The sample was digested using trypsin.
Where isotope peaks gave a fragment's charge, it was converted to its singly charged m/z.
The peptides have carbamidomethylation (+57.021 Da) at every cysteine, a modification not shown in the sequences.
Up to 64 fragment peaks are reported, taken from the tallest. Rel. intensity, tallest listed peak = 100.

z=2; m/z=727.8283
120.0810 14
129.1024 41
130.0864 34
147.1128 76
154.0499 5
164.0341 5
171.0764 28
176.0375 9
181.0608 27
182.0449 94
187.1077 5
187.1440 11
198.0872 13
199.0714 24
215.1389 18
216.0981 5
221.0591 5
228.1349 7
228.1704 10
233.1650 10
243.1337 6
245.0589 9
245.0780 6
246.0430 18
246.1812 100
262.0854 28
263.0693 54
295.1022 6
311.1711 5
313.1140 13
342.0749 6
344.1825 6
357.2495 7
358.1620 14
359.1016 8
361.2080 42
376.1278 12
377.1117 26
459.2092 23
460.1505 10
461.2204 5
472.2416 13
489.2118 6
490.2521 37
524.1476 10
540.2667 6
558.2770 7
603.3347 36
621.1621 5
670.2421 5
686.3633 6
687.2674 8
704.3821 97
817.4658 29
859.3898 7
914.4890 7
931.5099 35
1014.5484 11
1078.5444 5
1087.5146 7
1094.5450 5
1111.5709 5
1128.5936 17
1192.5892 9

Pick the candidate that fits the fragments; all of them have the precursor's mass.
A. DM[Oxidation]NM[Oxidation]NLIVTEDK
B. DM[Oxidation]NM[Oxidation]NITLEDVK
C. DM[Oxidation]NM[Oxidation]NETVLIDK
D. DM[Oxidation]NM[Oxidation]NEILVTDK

(B)

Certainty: 99%
Assigned peaks: y1-H2O+ at 129.1024, y1-NH3+ at 130.0864, y1+ at 147.1128, int IT-CO at 187.1440, b2-CH4SO+ at 199.0714, int IT at 215.1389, int NI at 228.1349, y2-H2O+ at 228.1704, int LE at 243.1337, b2-H2O+ at 245.0589, int ED at 245.0780, y2+ at 246.1812, int M[Oxidation]N at 262.0854, b2+ at 263.0693, b3-CH4SO+ at 313.1140, y3-NH3+ at 344.1825, int LED at 358.1620, b3-H2O+ at 359.1016, y3+ at 361.2080, int NM[Oxidation]N at 376.1278, b3+ at 377.1117, int TLED at 459.2092, b4-CH4SO+ at 460.1505, y4-H2O+ at 472.2416, int NM[Oxidation]NI at 489.2118, y4+ at 490.2521, b4+ at 524.1476, y5+ at 603.3347, b5-NH3+ at 621.1621, y6+ at 704.3821, y7+ at 817.4658, y8-NH3+ at 914.4890, y8+ at 931.5099, y9-CH4SO+ at 1014.5484, y9+ at 1078.5444, y10-CH4SO+ at 1128.5936, y10+ at 1192.5892